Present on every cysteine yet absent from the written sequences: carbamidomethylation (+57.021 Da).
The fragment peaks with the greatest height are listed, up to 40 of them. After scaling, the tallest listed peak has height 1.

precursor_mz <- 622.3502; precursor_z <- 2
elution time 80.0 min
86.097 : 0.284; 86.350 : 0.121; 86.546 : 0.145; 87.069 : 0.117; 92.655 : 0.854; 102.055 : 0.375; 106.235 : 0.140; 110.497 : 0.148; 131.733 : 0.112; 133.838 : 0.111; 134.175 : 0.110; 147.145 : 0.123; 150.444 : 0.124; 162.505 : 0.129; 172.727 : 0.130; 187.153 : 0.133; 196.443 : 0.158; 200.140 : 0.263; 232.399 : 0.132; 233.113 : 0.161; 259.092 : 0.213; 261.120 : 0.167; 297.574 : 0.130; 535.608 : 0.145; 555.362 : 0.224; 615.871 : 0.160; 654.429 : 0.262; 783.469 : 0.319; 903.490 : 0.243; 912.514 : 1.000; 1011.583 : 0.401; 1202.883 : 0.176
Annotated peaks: imm(E) at 102.055 | y2 at 233.113 | b5 at 555.362 | b6 at 654.429 | b7 at 783.469 | b8 at 912.514 | b9 at 1011.583
Candidates: {"RVVTVVEEVVD": "firm, 99%"}
Modifications: none; Calculated monoisotopic mass: 1242.6820 Da; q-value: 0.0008; Species: Sparus aurata; Order not fixed by the main ion series: R1-V5, V10-D11

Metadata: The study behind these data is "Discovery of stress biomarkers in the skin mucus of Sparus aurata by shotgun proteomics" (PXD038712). Species: Sparus aurata. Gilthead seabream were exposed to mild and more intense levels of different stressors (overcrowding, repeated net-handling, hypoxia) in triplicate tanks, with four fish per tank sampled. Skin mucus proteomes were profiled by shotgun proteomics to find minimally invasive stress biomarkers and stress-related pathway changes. The sample: material: skin mucus; treatment: hypoxia. Enzyme used for proteolysis: trypsin. The measurements were made on Q Exactive.